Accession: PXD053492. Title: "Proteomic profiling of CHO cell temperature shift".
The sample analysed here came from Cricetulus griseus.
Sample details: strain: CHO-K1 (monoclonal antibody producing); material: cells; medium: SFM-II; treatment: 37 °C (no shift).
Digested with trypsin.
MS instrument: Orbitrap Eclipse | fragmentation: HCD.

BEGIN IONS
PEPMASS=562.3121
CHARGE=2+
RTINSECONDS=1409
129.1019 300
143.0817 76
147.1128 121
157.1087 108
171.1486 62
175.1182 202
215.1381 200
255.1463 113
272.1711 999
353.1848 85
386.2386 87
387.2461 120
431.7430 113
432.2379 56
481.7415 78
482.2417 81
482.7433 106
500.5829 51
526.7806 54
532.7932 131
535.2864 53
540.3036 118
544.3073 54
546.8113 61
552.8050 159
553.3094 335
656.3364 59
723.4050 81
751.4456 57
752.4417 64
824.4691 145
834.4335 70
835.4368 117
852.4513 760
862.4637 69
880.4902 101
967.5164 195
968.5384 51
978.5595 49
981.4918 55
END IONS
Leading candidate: RPLTPASEPR (99%)
Mods: none | Mass error: -4.4 ppm | Intensity explained: 56% | Bond coverage: 5 of 9 | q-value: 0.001 | Source protein: Steryl-sulfatase (LOC113838854, A0A9J7K1Z7) | Precursor neutral mass: 1122.610 Da
Fragment matches:
175.1182  y1
272.1711  y2
656.3364  y6
967.5164  y9
723.4050  b7
852.4513  b8
157.1087  y1-H2O
255.1463  y2-NH3
834.4335  b8-H2O
835.4368  b8-NH3
553.3094  parent-H2O^2
215.1381  int LT